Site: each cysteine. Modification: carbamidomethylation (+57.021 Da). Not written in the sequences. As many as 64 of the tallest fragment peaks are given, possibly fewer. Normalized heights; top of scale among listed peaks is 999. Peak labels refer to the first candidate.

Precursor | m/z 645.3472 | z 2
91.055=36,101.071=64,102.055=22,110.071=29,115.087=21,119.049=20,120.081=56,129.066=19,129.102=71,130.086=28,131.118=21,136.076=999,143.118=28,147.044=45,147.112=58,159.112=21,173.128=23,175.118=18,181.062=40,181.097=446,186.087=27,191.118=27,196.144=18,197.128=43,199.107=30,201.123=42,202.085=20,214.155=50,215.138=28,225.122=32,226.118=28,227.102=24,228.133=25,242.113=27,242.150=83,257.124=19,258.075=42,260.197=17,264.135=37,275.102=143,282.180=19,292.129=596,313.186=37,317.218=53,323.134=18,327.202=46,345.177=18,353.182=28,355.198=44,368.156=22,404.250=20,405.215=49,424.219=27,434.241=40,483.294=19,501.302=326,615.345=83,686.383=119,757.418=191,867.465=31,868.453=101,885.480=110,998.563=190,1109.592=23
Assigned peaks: 136.076 immonium Y | 292.129 b2 | 501.302 y5 | 757.418 y8 | 998.563 y10 | 275.102 b2-NH3 | 686.383 y7 | 885.480 y9 | 868.453 y9-NH3 | 615.345 y6 | 242.150 int QI | 129.102 y1-H2O | 101.071 immonium Q | 147.112 y1 | 317.218 y3 | 214.155 int QI-CO | 405.215 b3 | 355.198 int PSGI | 434.241 y9-H2O++ | 264.135 a2 | 313.186 int IQA | 867.465 y9-H2O | 130.086 y1-NH3 | 186.087 int AN | 242.113 int PSG | 1109.592 y11-NH3 | 404.250 y4 | 257.124 int AAN | 483.294 y5-H2O | 260.197 y2
Proposed peptides: {"YQIQAANPSGIK": "very high"}
Formula: C57H92N16O18; Precursor mass error: +1.8 ppm; Share of listed intensity explained: 73%; Cleavages seen: 10 of 11; From protein: Titin isoform X1 (ttn.2, A0AC58GHF7); Residues: 13867-13878; Observed mass: 1288.680 Da; Stretches of unproven order: Y1-Q2

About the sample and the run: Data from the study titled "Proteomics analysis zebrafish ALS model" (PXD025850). In terms of species, the sample is from Danio rerio. Conditions of this sample: material: whole larvae; time: 6 days post fertilization. enzyme=trypsin. These spectra were measured on Q Exactive.